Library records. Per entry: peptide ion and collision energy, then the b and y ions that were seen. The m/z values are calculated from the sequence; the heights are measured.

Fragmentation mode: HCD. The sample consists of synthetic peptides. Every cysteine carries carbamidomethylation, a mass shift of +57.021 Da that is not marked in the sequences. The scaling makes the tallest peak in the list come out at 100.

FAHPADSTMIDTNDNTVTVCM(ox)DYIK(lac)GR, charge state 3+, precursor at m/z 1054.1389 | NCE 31
[1931.844,2] b18
[1830.796,4] b17
[1759.799,1] y14
[1731.728,1] b16
[1630.680,6] b15
[1516.637,6] b14
[1493.649,1] b26(2+)
[1401.610,4] b13
[1330.613,1] y10
[1287.567,15] b12
[1218.048,2] y20(2+)
[1186.520,26] b11
[1102.004,9] y18(2+)
[1071.493,50] b10
[1015.960,2] b19(2+)
[970.466,37] y7
[966.426,4] b18(2+)
[958.409,31] b9
[915.902,6] b17(2+)
[866.368,36] b16(2+)
[827.368,10] b8
[823.431,26] y6
[815.844,7] b15(2+)
[758.822,1] b14(2+)
[708.404,29] y5
[701.309,1] b13(2+)
[644.287,11] b12(2+)
[639.289,4] b6
[615.286,1] y9(2+)
[593.763,2] b11(2+)
[545.341,33] y4
[536.250,5] b10(2+)
[524.262,8] b5
[479.708,6] b9(2+)
[432.257,93] y3
[356.172,65] b3
[232.140,100] y2
[175.119,18] y1

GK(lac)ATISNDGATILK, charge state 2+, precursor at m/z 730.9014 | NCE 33
[1203.658,49] y12
[1132.621,45] y11
[1031.573,29] y10
[918.489,79] y9
[831.457,17] y8
[717.414,12] y7
[602.387,24] y6
[545.366,3] y5
[543.314,2] b5
[474.329,16] y4
[430.230,13] b4
[373.281,9] y3
[329.182,43] b3
[260.197,19] y2
[258.145,100] b2
[147.113,13] y1

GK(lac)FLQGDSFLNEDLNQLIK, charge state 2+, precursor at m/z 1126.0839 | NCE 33
[1605.812,17] y14
[1433.763,10] y12
[1199.663,11] y10
[1086.579,14] y9
[972.536,12] y8
[843.493,11] y7
[728.466,8] y6
[615.382,15] y5
[405.213,76] b3
[373.281,7] y3
[260.197,37] y2
[258.145,100] b2
[147.113,53] y1

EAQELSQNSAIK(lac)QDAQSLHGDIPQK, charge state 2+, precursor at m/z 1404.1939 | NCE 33
[1820.950,12] y16
[1636.829,26] y14
[1436.713,18] y13
[1308.654,22] y12
[1193.627,23] y11
[994.532,25] y9
[794.416,34] y7
[657.357,35] y6
[571.272,18] b5
[485.308,33] y4
[458.188,17] b4
[372.224,100] y3
[329.146,19] b3

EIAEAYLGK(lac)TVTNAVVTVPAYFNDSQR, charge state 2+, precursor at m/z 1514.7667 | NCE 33
[1981.998,3] y18
[1880.950,2] y17
[1781.882,7] y16
[1680.834,4] y15
[1632.848,1] b15
[1566.791,4] y14
[1533.780,2] b14
[1495.754,7] y13
[1396.686,19] y12
[1297.617,22] y11
[1247.652,1] b11
[1196.569,12] y10
[1148.583,1] b10
[1097.501,100] y9
[1091.561,1] y19(2+)
[1047.536,3] b9
[1000.448,2] y8
[929.411,5] y7
[847.420,2] b8
[790.398,4] b7
[766.348,6] y6
[677.314,7] b6
[619.279,4] y5
[514.251,4] b5
[505.237,2] y4
[443.214,3] b4
[390.210,18] y3
[314.171,3] b3
[303.178,1] y2
[243.134,2] b2
[175.119,4] y1